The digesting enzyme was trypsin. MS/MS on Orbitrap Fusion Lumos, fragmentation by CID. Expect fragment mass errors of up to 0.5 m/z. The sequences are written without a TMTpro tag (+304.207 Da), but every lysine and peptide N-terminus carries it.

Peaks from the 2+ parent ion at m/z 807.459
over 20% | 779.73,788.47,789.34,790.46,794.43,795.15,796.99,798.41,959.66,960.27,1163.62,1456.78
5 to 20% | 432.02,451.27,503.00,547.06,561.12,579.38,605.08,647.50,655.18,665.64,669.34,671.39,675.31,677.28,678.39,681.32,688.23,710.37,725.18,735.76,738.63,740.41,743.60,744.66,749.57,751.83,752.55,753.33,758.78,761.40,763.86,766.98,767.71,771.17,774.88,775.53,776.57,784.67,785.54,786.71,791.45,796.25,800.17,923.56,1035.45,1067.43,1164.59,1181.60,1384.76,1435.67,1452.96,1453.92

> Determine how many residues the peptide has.
10 residues long.

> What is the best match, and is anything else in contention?
QNGSSSAVQK (0.99)

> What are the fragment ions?
451.27 is y1, 547.06 is b2, 579.38 is y2, 678.39 is y3, 749.57 is y4, 761.40 is b5-NH3, 798.41 is precursor-H2O^2+, 923.56 is y6, 1035.45 is b8, 1067.43 is y8, 1163.62 is b9, 1164.59 is b9 isotope, 1181.60 is y9

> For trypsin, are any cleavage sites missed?
Count: 0.

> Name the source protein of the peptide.
Trinucleotide repeat-containing gene 6C protein (Tnrc6c, Q3UHC0), residues 281 to 290.

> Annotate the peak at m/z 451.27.
The signal at m/z 451.27 is annotated y1: the last residue (K), charge 1+.

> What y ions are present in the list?
y1, y2, y3, y4, y6, y8 and y9.